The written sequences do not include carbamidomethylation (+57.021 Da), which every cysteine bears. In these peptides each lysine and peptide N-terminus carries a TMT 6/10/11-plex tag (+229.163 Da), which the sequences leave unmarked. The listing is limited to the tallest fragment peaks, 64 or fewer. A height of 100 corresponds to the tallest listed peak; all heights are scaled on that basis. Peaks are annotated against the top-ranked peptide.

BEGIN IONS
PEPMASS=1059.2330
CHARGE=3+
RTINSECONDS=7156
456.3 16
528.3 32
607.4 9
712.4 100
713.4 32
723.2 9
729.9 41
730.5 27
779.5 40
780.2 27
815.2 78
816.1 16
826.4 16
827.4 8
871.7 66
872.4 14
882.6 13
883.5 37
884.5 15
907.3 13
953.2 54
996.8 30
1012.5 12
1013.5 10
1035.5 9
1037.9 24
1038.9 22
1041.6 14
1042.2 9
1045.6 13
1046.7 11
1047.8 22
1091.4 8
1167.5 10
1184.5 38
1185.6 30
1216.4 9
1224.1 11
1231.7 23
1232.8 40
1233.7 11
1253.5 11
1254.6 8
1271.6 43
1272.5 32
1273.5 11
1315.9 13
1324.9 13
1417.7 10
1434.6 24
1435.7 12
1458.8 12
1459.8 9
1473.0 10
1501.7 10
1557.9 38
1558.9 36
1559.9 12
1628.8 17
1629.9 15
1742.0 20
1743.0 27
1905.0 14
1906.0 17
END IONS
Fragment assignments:
* 528.3 = y5
* 712.4 = y7
* 826.4 = y8
* 883.5 = y9
* 1012.5 = y10
* 1184.5 = y12
* 1271.6 = y13
* 1434.6 = y14
* 456.3 = b2
* 882.6 = b6
* 1045.6 = b7
* 1231.7 = b9
* 1458.8 = b11
* 1557.9 = b12
* 779.5 = b12 2+
* 1628.8 = b13
* 815.2 = b13 2+
* 1742.0 = b14
* 871.7 = b14 2+
* 1905.0 = b15
* 953.2 = b15 2+
* 996.8 = b16 2+
* 1232.8 = b21 2+
* 1324.9 = b23 2+
* 1473.0 = b26 2+
* 1501.7 = b27 2+
* 1167.5 = y12-NH3
* 1253.5 = y13-H2O
* 1315.9 = b23-H2O 2+
* 1417.7 = y27 2+ or y14-NH3
* 713.4 = y7 isotope
* 827.4 = y8 isotope
* 884.5 = y9 isotope
* 1013.5 = y10 isotope
* 1185.6 = y12 isotope
* 1272.5 = y13 isotope
* 1435.7 = y14 isotope
* 1459.8 = b11 isotope
* 1558.9 = b12 isotope
* 1629.9 = b13 isotope
* 1906.0 = b15 isotope
Best candidate: LIPDTLYSVNLVALYSDGEGNPSPAQGR, 99%
Theoretical neutral mass: 3174.6400 Da
Mass error: +11.7 ppm
Intensity explained: 75%
Backbone bonds with an ion: 17 of 27
Measured neutral mass: 3174.677 Da
Order not shown by the fragments: L1-I2, P3-L6, S8-V9, N10-L11, D17-G18, P22-S23, P24-Q26

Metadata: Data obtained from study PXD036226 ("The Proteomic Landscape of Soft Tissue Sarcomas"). Sample origin: Homo sapiens. The sample: material: formalin-fixed paraffin-embedded tumour tissue; clinical group: soft tissue sarcoma; mixed: 10 sarcoma patient samples plus pooled reference; fraction: high-pH fraction 05. The digesting enzyme was trypsin. Setup: Orbitrap Fusion Lumos, CID. The fragment scans are low resolution (about ±0.5 m/z).